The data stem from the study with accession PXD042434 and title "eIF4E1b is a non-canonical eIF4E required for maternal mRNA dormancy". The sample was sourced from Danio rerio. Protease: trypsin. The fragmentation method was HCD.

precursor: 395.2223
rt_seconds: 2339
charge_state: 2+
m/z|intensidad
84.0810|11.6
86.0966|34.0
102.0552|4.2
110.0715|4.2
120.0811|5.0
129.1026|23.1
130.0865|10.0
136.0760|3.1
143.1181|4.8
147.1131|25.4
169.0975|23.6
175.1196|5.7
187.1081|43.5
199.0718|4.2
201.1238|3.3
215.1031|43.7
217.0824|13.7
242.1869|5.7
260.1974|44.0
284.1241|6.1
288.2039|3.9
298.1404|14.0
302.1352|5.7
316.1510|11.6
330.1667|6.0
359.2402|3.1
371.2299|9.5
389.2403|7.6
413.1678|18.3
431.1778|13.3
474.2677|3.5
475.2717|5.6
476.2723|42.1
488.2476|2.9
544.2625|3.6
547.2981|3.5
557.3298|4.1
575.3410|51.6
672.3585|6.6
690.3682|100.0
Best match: VDVSELK
Confidence: secure, 98%
Chemical formula: C34H60N8O13
Calculated monoisotopic mass: 788.4280 Da
Precursor error: +2.6 ppm
Precursor neutral mass: 788.430 Da
Stretches of unproven order: none
Peak labels: 147.1131 y1, 260.1974 y2, 389.2403 y3, 476.2723 y4, 575.3410 y5, 690.3682 y6, 215.1031 b2, 129.1026 y1-H2O, 130.0865 y1-NH3, 242.1869 y2-H2O, 371.2299 y3-H2O, 557.3298 y5-H2O, 672.3585 y6-H2O, 187.1081 a2, 199.0718 int(SE-H2O), 217.0824 int(SE), 284.1241 int(DVS-H2O), 298.1404 int(VSE-H2O), 302.1352 int(DVS), 316.1510 int(VSE), 330.1667 int(SEL), 431.1778 int(DVSE), 84.0810 imm(K-NH3), 86.0966 imm(L/I), 102.0552 imm(E)